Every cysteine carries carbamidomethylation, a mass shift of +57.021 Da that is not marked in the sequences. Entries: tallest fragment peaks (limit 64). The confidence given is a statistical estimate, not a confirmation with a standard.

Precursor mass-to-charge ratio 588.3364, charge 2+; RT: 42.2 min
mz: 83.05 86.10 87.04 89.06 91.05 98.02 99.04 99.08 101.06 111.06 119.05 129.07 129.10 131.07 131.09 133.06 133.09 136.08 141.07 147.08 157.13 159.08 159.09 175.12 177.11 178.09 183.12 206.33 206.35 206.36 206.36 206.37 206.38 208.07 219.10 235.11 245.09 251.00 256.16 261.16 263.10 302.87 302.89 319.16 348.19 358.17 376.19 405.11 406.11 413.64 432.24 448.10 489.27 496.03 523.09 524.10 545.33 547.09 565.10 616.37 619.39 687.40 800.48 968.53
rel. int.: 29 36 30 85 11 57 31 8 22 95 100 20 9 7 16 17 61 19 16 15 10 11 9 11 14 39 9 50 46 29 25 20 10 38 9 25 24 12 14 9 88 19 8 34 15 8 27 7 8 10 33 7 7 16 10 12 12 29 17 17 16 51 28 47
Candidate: [+42.0106]-YGLLAAILGDK, likely
Precursor neutral mass: 1174.658 Da
Annotated peaks: Imm-L/I 86.10, y1-H2O+ 129.10, Imm-Y 136.08, a1+ 178.09, a2+ 235.11, b2-H2O+ 245.09, internal LAA 256.16, b2+ 263.10, y3+ 319.16, a3+ 348.19, b3-H2O+ 358.17, b3+ 376.19, y4+ 432.24, b4+ 489.27, y5+ 545.33, y6+ 616.37, y7+ 687.40, y8+ 800.48

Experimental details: organism=Mus musculus. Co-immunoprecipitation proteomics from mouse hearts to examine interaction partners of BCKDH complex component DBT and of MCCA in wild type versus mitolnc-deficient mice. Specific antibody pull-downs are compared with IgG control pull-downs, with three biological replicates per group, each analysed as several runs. The sample: genotype: wild type; treatment: IgG control pull-down. Enzymatic digestion was performed using trypsin. Precursors were fragmented using HCD; instrument: Q Exactive.